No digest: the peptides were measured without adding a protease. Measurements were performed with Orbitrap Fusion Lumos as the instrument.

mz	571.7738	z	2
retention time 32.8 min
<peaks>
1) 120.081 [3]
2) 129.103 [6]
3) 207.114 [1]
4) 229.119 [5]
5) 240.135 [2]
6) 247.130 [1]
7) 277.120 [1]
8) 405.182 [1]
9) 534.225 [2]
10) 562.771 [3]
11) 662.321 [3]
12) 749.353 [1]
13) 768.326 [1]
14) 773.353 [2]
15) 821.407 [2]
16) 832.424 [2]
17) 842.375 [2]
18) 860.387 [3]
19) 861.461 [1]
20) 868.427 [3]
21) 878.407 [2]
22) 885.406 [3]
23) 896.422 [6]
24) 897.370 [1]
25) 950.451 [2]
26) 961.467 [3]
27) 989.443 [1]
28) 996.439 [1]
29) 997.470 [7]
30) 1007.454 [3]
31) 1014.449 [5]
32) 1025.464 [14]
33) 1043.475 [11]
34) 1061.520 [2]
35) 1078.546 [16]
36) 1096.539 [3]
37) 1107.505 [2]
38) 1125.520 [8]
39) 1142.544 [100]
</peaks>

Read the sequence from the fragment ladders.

The precursor ion (m/z 571.7738, charge 2+) has a neutral mass of 1141.533 Da.

With water plus a proton (19.018) as the starting point, the y ladder from the C-terminus reads:
y2 247.130: +228.112 = possibly D + L/I, or E + V, or M + P
y? 885.406: +638.276 = a gap, not read here
y? 1014.449: +129.043 = E
Final y -> MH+: 128.09 = K

The b series is read from the N-terminus and starts from a proton (1.007):
b? 405.182: +404.175 = a gap, not read here
b? 534.225: +129.043 = E
b? 662.321: +128.096 = K
b? 749.353: +87.032 = S
b? 896.422: +147.069 = F
b? 1025.464: +129.042 = E
How far from the last b ion to MH+ minus water? 99.07 = V

Between the cleavages of b 405.182 and y 885.406, by the precursor mass: 147.04 = M(+15.99)

Peptide: KEM[Oxidation]EKSFEV | calculated mass: 1141.533 Da.

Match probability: 0.99
Ion assignments: Imm-F = 120.081 | y2-H2O = 229.119 | b2-H2O = 240.135 | y2 = 247.130 | b3 = 405.182 | b4 = 534.225 | precursor-H2O++ = 562.771 | b5 = 662.321 | b6 = 749.353 | y7-CH4SO = 821.407 | b7-CH4SO = 832.424 | a7 = 868.427 | b7-H2O = 878.407 | y7 = 885.406 | b7 = 896.422 | y8-CH4SO = 950.451 | b8-CH4SO = 961.467 | y8-H2O = 996.439 | a8 = 997.470 | b8-H2O = 1007.454 | y8 = 1014.449 | b8 = 1025.464 | precursor = 1142.544